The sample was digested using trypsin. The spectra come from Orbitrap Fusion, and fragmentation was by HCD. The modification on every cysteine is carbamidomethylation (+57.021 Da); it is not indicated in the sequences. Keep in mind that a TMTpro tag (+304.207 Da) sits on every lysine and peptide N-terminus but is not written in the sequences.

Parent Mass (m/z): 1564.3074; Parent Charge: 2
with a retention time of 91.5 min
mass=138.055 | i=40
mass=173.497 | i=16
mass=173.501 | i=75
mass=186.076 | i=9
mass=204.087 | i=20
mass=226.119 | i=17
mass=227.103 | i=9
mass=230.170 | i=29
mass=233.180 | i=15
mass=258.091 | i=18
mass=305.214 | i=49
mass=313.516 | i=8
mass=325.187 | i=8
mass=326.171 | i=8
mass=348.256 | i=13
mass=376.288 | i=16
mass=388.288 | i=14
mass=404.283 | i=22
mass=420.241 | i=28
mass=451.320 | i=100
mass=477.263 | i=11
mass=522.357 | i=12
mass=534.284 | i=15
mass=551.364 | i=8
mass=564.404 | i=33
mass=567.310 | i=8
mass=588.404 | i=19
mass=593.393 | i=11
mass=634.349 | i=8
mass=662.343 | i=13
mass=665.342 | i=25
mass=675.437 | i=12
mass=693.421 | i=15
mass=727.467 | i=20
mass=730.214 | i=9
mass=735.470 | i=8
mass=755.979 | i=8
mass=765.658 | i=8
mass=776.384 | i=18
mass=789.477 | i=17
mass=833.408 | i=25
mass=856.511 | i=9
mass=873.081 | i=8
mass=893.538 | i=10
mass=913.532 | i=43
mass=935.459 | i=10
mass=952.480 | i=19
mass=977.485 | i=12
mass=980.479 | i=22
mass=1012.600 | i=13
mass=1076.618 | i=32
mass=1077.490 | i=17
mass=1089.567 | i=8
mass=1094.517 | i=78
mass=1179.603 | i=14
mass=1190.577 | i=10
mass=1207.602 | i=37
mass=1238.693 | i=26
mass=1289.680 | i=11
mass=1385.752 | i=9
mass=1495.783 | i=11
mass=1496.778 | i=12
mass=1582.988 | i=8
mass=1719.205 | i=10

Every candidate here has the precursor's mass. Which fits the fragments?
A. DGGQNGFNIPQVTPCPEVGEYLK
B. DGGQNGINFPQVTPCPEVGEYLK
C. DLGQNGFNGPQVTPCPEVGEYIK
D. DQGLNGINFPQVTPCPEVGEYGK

A. Match counts for b and y ions: 17 for A, 15 for B, 10 for C and 2 for D.

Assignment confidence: 99%
Peak annotations: internal-PQ = 226.119, internal-PE = 227.103, internal-PC = 258.091, intact tag = 305.214, internal-NIP = 325.187, internal-PEV = 326.171, b1+ = 420.241, y1+ = 451.320, b2+ = 477.263, b3+ = 534.284, y2+ = 564.404, a4+ = 634.349, b4+ = 662.343, y3+ = 727.467, b5+ = 776.384, b6+ = 833.408, y4+ = 856.511, y5+ = 913.532, a7+ = 952.480, b7+ = 980.479, y6+ = 1012.600, b8-NH3+ = 1077.490, b8+ = 1094.517, a9+ = 1179.603, b9-NH3+ = 1190.577, b9+ = 1207.602, y8+ = 1238.693, y10+ = 1495.783, y10+ isotope = 1496.778